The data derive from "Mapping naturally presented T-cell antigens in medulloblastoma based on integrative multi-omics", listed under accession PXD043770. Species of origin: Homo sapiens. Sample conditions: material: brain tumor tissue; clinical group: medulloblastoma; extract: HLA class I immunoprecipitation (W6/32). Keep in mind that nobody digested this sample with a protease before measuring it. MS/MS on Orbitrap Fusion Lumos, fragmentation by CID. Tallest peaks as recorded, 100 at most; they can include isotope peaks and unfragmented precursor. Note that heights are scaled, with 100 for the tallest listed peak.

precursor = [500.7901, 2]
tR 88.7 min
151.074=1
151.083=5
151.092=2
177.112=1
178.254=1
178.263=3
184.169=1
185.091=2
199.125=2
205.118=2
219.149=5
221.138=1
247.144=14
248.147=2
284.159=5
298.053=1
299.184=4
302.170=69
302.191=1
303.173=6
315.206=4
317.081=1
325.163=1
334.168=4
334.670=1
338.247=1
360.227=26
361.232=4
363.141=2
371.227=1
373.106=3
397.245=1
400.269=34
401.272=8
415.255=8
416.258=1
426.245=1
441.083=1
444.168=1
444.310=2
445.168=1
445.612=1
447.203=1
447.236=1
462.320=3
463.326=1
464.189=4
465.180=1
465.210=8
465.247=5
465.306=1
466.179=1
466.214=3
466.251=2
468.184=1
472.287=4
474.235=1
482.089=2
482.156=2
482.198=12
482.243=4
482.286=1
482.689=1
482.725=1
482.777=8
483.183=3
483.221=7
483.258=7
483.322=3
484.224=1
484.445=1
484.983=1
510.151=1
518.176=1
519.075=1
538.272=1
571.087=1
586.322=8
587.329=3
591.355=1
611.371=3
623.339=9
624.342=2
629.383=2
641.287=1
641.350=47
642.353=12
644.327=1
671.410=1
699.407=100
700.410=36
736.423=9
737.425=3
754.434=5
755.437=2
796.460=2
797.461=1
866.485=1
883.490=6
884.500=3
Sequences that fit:
- FVLPELPSV (99%)
Precursor mass error: +1.6 ppm | Matched intensity: 68% | Protein match: IST1 homolog (IST1, P53990) | Protein's organism: Homo sapiens | Measured neutral mass: 999.566 Da | Order not shown by the fragments: F1-V2, P4-E5
Annotation: 185.091: PS internal, 205.118: y2, 219.149: a2, 247.144: b2, 248.147: b2 iso1, 284.159: y3-H2O, 302.170: y3, 303.173: y3 iso1, 360.227: b3, 361.232: b3 iso1, 397.245: y4-H2O, 415.255: y4, 416.258: y4 iso1, 586.322: b5, 587.329: b5 iso1, 623.339: y6-H2O, 624.342: y6-H2O iso1, 641.350: y6, 642.353: y6 iso1, 671.410: a6, 699.407: b6, 700.410: b6 iso1, 736.423: y7-H2O, 737.425: y7-H2O iso1, 754.434: y7, 755.437: y7 iso1, 796.460: b7, 797.461: b7 iso1, 883.490: b8, 884.500: b8 iso1